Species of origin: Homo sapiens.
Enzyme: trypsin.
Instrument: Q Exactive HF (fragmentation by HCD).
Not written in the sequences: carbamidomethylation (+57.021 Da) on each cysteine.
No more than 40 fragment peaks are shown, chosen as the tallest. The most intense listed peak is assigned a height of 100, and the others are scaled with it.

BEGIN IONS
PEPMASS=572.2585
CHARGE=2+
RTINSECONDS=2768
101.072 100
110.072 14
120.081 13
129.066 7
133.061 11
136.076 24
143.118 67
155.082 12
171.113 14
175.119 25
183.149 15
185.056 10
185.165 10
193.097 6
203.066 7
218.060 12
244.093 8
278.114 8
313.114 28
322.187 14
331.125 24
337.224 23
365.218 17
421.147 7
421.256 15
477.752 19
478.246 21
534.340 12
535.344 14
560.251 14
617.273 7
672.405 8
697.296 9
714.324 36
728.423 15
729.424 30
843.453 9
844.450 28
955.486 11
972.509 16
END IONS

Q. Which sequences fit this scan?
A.
#1 DSQVPGPIGCN - 99%

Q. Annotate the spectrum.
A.
m/z 133.061: y1
m/z 560.251: y5
m/z 617.273: y6
m/z 714.324: y7
m/z 203.066: b2
m/z 331.125: b3
m/z 697.296: y7-NH3
m/z 185.056: b2-H2O
m/z 313.114: b3-H2O
m/z 101.072: immonium Q

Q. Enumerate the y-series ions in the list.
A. y1, y5, y6 and y7.

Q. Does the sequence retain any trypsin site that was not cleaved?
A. No, none.